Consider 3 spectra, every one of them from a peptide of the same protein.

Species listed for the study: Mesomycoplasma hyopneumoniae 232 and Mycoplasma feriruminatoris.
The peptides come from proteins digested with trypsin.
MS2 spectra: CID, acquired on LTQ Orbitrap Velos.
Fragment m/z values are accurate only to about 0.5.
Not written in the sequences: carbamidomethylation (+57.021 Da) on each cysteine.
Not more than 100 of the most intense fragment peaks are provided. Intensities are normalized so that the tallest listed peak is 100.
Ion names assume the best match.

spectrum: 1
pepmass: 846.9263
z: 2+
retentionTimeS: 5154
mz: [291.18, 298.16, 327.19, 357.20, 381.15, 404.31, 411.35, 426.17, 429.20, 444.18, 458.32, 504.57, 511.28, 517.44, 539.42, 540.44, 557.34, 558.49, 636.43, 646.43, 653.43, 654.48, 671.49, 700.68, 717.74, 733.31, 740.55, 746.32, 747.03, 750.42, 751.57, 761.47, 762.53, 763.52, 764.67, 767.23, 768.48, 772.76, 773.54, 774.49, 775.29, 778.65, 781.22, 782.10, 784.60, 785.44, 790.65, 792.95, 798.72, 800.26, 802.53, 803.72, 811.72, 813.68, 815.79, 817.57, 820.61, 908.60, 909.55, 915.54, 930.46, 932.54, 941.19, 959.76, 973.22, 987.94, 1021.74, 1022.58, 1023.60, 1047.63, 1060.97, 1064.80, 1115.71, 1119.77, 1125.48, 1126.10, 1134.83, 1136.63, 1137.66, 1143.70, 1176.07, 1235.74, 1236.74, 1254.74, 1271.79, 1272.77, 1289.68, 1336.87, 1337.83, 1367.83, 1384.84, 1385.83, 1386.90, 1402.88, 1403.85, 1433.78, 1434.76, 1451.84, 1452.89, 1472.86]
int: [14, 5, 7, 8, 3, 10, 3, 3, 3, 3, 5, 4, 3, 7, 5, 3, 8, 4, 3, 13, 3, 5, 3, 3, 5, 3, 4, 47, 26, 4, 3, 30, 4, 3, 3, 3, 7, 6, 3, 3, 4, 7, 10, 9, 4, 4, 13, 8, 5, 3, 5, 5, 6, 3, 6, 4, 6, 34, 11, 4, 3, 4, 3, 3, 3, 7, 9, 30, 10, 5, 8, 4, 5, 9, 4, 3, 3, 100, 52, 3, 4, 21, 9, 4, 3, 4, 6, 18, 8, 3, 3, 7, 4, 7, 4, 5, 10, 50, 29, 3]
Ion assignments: {"y3 +SGK": 291.18, "y4 +L": 404.31, "y5 +L": 517.44, "y6 +E": 646.43, "y7 +D": 761.47, "y8 +F": 908.60, "y9 +N": 1022.58, "y10 +N": 1136.63, "y11 +V": 1235.74, "y12 +T": 1336.87, "y13 +D": 1451.84, "y14++ +Q": 790.65, "b3 +IQD": 357.20, "b4 +T": 458.32, "b5 +V": 557.34, "b6 +N": 671.49, "b7 +N": 785.44, "b8 +F": 932.54, "b9 +D": 1047.63, "b11 +EL": 1289.68, "b12 +L": 1402.88, "y13-H2O": 1433.78, "y13-NH3": 1434.76, "b5-H2O": 539.42, "b6-H2O": 653.43, "b7-NH3": 768.48, "b8-NH3": 915.54, "b5 iso1": 558.49, "y7 iso1": 762.53, "y8 iso1": 909.55, "y9 iso1": 1023.60, "y10 iso1": 1137.66, "y11 iso1": 1236.74, "y12 iso1": 1337.83, "b12 iso1": 1403.85, "y13 iso1": 1452.89}
Top candidate: IQDTVNNFDELLSGK
How sure: firm

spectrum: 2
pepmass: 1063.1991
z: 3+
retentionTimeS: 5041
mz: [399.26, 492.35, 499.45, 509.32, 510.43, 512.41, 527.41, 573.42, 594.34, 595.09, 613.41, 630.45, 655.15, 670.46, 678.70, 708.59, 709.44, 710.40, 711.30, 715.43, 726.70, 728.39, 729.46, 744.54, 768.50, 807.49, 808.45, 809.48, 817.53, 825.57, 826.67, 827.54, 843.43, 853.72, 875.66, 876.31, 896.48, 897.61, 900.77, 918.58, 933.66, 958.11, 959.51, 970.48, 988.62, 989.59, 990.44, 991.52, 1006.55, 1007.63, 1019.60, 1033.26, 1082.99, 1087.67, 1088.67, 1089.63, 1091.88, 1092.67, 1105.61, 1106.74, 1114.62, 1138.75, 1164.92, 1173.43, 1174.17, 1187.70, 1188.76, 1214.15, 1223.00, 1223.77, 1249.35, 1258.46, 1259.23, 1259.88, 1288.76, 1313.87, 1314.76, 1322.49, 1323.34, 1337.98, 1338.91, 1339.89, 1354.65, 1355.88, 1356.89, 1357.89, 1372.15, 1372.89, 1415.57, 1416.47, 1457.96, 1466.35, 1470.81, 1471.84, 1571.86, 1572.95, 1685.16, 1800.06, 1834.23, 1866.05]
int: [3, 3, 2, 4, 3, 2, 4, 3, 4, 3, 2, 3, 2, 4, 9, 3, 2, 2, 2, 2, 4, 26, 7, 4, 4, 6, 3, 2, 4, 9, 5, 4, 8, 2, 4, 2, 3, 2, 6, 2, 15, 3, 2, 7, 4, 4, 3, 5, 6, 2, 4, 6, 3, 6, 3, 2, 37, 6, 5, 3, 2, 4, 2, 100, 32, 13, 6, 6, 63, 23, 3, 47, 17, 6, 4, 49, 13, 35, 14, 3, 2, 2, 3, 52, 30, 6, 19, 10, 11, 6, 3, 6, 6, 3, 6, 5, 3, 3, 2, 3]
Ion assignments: {"y6": 670.46, "y7 +F": 817.53, "y8 +T": 918.58, "y9 +T": 1019.60, "y11 +PA": 1187.70, "y13 +PA": 1355.88, "y13++": 678.70, "y14 +D": 1470.81, "y15 +T": 1571.86, "y17 +DI": 1800.06, "y18++ +D": 958.11, "y21++ +VPA": 1091.88, "y21+++": 728.39, "y22++ +Y": 1173.43, "y23++ +V": 1223.00, "y25++ +QA": 1322.49, "y27++ +SV": 1415.57, "b8": 744.54, "b9 +V": 843.43, "b10 +Y": 1006.55, "b11 +V": 1105.61, "b6-H2O": 527.41, "b9-H2O": 825.57, "b10-H2O": 988.62, "b11-H2O": 1087.67, "y24++ or y12": 1258.46, "b27++ or y26++": 1372.15, "b9-H2O iso1": 826.67, "b10 iso1": 1007.63, "b11 iso1": 1106.74, "y11 iso1": 1188.76, "y13 iso1": 1356.89, "y14 iso1": 1471.84, "y15 iso1": 1572.95}
Top candidate: GSITSVQAVYVPADDITDPAPATTFSHLDAK
How sure: firm

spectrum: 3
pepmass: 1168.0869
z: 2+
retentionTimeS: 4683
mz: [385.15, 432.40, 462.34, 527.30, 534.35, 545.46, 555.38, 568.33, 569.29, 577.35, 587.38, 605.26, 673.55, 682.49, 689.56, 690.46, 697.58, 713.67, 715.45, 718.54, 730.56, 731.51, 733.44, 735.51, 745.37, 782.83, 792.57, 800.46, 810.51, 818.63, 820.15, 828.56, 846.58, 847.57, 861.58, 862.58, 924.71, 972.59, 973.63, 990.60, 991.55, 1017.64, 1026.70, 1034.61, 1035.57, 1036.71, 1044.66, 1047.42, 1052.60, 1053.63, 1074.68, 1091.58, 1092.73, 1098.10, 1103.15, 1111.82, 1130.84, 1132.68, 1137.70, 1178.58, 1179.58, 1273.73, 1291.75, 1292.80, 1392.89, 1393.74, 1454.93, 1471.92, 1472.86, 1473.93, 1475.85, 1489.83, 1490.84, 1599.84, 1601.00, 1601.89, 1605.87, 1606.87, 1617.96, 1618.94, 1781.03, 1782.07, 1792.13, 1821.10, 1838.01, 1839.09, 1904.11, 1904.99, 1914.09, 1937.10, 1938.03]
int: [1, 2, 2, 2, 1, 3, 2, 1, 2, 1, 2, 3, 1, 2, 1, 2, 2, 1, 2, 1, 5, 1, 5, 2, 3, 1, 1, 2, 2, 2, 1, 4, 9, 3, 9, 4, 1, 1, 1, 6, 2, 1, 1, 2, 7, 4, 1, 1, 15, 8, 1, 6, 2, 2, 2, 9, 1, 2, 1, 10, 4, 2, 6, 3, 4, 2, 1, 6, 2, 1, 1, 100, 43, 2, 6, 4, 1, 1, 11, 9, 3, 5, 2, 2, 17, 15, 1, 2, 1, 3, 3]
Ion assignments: {"y4": 545.46, "y6 +GQ": 730.56, "y7 +M": 861.58, "y8 +E": 990.60, "y9 +T": 1091.58, "y10 +S": 1178.58, "y11 +L": 1291.75, "y12 +T": 1392.89, "y13 +P": 1489.83, "y14 +Q": 1617.96, "y15 +Y": 1781.03, "y16 +G": 1838.01, "y17 +V": 1937.10, "y20++ +PST": 1111.82, "b8": 846.58, "b10 +PT": 1044.66, "b15": 1605.87, "b18 +GQL": 1904.11, "y13-H2O": 1471.92, "y14-NH3": 1601.00, "b8-H2O": 828.56, "a7": 690.46, "y6 iso1": 731.51, "b8 iso1": 847.57, "y7 iso1": 862.58, "y8 iso1": 991.55, "y9 iso1": 1092.73, "y10 iso1": 1179.58, "y11 iso1": 1292.80, "y12 iso1": 1393.74, "y13 iso1": 1490.84, "y14-NH3 iso1": 1601.89, "y14 iso1": 1618.94, "y16 iso1": 1839.09, "b18 iso1": 1904.99, "y17 iso1": 1938.03}
Top candidate: IPSTVGYQPTLSTEMGQLQER
How sure: firm

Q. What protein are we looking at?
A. ATP synthase subunit beta (atpD, Q601Z5, Mesomycoplasma hyopneumoniae).

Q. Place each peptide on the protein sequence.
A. IPSTVGYQPTLSTEMGQLQER (267-287), GSITSVQAVYVPADDITDPAPATTFSHLDAK (294-324), IQDTVNNFDELLSGK (426-440).

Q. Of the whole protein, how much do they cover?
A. Coverage: 67 of 471 residues, 14%.